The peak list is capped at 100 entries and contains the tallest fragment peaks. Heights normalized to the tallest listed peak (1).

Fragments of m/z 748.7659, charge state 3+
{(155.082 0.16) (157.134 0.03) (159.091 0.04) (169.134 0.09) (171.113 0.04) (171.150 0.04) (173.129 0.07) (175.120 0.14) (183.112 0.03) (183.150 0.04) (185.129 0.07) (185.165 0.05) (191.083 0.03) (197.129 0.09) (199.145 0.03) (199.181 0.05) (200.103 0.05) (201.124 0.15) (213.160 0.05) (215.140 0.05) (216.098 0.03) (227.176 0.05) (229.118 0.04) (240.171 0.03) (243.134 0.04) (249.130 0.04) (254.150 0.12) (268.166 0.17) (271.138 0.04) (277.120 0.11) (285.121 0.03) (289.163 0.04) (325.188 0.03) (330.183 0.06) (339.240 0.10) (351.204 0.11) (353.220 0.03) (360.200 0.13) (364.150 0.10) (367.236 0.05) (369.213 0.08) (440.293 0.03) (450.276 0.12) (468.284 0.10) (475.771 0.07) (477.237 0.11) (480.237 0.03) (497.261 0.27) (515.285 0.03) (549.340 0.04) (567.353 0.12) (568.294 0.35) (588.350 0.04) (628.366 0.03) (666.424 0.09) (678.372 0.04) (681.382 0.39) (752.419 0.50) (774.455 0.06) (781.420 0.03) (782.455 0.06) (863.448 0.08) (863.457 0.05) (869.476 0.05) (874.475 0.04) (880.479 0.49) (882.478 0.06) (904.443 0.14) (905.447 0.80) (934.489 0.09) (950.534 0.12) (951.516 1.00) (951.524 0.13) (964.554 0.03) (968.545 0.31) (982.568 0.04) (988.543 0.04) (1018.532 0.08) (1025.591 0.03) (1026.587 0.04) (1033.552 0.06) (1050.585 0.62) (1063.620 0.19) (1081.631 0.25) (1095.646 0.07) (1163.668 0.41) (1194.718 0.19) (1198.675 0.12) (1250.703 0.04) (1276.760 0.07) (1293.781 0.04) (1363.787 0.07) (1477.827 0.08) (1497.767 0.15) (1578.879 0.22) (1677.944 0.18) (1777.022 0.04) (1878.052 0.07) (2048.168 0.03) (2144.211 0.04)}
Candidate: VPGLTVVTNSLLVAQALAHANR
ID confidence: high, 99%
PTMs: none | Chemical formula: C99H170N30O29 | Monoisotopic mass: 2243.2750 Da | Precursor mass error: +0.4 ppm | Intensity explained: 73% | Cleavages seen: 20 of 21 | From protein: HTH-type transcriptional repressor GlcR (glcR, A0ABY3YZD9) | Neutral mass: 2243.276 Da | Residues the ladder does not order: V1-P2
Fragment annotation: {"y1 +R": 175.120, "y2 +N": 289.163, "y3 +A": 360.200, "y4 +H": 497.261, "y5 +A": 568.294, "y6 +L": 681.382, "y7 +A": 752.419, "y8 +Q": 880.479, "y9 +A": 951.516, "y10 +V": 1050.585, "y11 +L": 1163.668, "y12 +L": 1276.760, "y13 +S": 1363.787, "y14 +N": 1477.827, "y15 +T": 1578.879, "y16 +V": 1677.944, "y17 +V": 1777.022, "y18 +T": 1878.052, "y20 +GL": 2048.168, "b2 +VP": 197.129, "b3 +G": 254.150, "b4 +L": 367.236, "b5 +T": 468.284, "b6 +V": 567.353, "b7 +V": 666.424, "b10 +TNS": 968.545, "b11 +L": 1081.631, "b12 +L": 1194.718, "b13 +V": 1293.781, "y4-NH3": 480.237, "y8-NH3": 863.448, "y9-NH3": 934.489, "y10-NH3": 1033.552, "b5-H2O": 450.276, "b6-H2O": 549.340, "b10-H2O": 950.534, "b11-H2O": 1063.620, "b21-H2O++": 1026.587, "a2": 169.134, "a4": 339.240, "int(PG)": 155.082, "int(AL-CO)": 157.134, "int(GL)": 171.113, "int(VV-CO)": 171.150, "int(TV-CO)": 173.129, "int(TV-H2O)": 183.112, "int(AL)": 185.129, "int(LV-CO)": 185.165, "int(VV)": 199.145, "int(LL-CO)": 199.181, "int(AQ)": 200.103, "int(TV)": 201.124, "int(LV)": 213.160, "int(LT)": 215.140, "int(TN)": 216.098, "int(LL)": 227.176, "int(PGL)": 268.166, "int(PGLT)": 369.213}

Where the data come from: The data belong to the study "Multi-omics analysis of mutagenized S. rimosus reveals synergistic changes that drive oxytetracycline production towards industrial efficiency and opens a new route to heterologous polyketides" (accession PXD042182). The sample was obtained from Streptomyces rimosus subsp. rimosus. Sample conditions: material: cells. Peptides were generated by digestion with trypsin. The data come from Q Exactive HF. Fragment m/z values are singly charged equivalents where a charge could be assigned, and as recorded otherwise.